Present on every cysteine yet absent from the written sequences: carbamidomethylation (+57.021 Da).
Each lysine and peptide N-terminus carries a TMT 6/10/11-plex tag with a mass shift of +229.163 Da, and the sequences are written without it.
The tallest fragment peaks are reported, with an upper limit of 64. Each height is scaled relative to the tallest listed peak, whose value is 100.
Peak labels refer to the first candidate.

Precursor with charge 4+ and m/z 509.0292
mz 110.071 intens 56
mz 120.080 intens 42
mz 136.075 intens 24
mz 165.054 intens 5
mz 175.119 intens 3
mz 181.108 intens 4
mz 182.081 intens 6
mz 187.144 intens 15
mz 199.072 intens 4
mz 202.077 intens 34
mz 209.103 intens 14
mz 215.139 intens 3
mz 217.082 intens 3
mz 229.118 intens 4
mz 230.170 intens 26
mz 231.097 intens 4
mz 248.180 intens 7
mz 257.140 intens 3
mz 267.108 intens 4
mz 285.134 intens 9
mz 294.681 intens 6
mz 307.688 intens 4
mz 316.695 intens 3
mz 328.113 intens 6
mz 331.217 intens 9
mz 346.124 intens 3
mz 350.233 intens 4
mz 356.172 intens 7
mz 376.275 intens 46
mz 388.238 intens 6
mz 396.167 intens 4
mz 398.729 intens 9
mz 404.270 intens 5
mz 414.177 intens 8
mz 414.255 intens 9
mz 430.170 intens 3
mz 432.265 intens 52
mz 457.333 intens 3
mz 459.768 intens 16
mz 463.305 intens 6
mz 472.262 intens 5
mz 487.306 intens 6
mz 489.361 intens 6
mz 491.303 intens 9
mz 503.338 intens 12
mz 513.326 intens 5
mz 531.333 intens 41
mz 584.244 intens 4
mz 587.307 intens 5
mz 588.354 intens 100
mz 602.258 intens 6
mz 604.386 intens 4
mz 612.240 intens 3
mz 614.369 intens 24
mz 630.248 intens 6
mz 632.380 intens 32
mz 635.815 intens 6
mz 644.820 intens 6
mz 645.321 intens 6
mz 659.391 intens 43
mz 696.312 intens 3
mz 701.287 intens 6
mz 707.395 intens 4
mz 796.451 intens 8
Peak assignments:
| m/z | ion |
|---|---|
| 376.275 | y1 |
| 491.303 | y2 |
| 588.354 | y3 |
| 294.681 | y3^2+ |
| 659.391 | y4 |
| 796.451 | y5 |
| 398.729 | y5^2+ |
| 472.262 | y6^2+ |
| 587.307 | y8^2+ |
| 644.820 | y9^2+ |
| 331.217 | b1 |
| 432.265 | b2 |
| 531.333 | b3 |
| 632.380 | b4 |
| 635.815 | y9-H2O^2+ |
| 414.255 | b2-H2O |
| 513.326 | b3-H2O |
| 614.369 | b4-H2O |
| 404.270 | a2 |
| 503.338 | a3 |
| 604.386 | a4 |
| 181.108 | int(HA-CO) |
| 187.144 | int(TL-CO) |
| 199.072 | int(DT-H2O) |
| 209.103 | int(HA) |
| 215.139 | int(TL) |
| 217.082 | int(DT) |
| 229.118 | int(LD) |
| 231.097 | int(TE) |
| 257.140 | int(FH-CO) |
| 285.134 | int(FH) |
| 328.113 | int(DTE-H2O) |
| 346.124 | int(DTE) |
| 356.172 | int(FHA) |
| 396.167 | int(EFH-H2O) |
| 414.177 | int(EFH) |
| 110.071 | H immonium |
| 120.080 | F immonium |
| 230.170 | whole tag |
| 645.321 | y9^2+ isotope |
Candidate peptides:
#1 TTVTLDTEFHAPDK: 99%
Modified residues: only the fixed ones; Elemental formula: C85[13C]8H147N19[15N]2O29; Monoisotopic mass: 2032.0883 Da; Mass error: -0.3 ppm; Explained intensity: 79%; Cleavages seen: 12 of 13; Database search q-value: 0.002; Protein match: TonB-dependent receptor (EU348_07110, A0A411DKR3); Location: 232-245; Precursor neutral mass: 2032.088 Da

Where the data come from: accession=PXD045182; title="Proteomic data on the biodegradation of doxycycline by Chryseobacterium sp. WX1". The sample originates from Chryseobacterium sp. P567. Digestion of the proteins employed trypsin. Setup: Orbitrap Exploris 480, HCD.